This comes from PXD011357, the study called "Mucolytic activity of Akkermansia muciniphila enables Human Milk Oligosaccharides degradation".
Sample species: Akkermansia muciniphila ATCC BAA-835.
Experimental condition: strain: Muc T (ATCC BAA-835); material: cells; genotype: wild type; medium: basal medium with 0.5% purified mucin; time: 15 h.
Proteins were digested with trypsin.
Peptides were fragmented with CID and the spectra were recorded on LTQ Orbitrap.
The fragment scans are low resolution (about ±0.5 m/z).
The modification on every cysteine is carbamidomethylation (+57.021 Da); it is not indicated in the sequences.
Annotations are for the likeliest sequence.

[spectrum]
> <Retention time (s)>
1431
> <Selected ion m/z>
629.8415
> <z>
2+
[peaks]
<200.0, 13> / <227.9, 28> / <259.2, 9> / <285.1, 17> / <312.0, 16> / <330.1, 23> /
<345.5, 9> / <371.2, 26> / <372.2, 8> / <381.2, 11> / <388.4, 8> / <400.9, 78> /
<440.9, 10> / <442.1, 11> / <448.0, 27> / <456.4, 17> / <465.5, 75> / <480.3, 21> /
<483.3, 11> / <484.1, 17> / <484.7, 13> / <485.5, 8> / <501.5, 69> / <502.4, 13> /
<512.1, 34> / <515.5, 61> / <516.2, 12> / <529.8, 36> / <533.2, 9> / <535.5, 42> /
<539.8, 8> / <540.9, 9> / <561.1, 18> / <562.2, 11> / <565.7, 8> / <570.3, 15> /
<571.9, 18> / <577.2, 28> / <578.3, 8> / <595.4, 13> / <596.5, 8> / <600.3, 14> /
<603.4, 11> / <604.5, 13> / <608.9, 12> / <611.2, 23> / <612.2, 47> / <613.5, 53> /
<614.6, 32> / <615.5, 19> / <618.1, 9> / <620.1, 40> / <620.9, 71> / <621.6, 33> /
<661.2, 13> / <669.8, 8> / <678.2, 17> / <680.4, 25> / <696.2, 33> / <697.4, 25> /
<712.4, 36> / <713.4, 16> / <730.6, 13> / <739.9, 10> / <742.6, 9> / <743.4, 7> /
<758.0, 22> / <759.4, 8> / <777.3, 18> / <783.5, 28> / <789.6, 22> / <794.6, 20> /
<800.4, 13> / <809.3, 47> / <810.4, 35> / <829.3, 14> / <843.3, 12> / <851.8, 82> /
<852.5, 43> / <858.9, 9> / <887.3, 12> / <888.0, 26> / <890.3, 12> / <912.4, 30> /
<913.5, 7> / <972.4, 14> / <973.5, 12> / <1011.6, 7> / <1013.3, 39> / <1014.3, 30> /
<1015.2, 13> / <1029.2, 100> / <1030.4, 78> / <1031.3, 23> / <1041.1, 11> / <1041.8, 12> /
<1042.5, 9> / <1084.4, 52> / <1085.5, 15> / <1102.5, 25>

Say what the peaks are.
b3-H2O at 312.0, b3 at 330.1, y7 2+ at 400.9, y8 2+ at 465.5, y4 at 501.5, y4 iso1 at 502.4, b5-H2O at 512.1, y9 2+ at 529.8, b6-H2O at 611.2, parent-H2O 2+ at 620.9, y7 at 800.4, b10 at 1084.4, b10 iso1 at 1085.5

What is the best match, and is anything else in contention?
SLEEAVELGRR [near certain, 98%]

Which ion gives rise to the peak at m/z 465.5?
The peak at m/z 465.5 is y8 2+: the last 8 residues (EAVELGRR), charge 2+.

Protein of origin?
Carbamoyl phosphate synthase large chain (carB_2, A0A6N2T1A2), residues 690 to 700; it is shared, with other genes numbering 1.

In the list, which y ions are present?
y4, y7, y8 and y9.

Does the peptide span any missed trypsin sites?
1 skipped, after R10.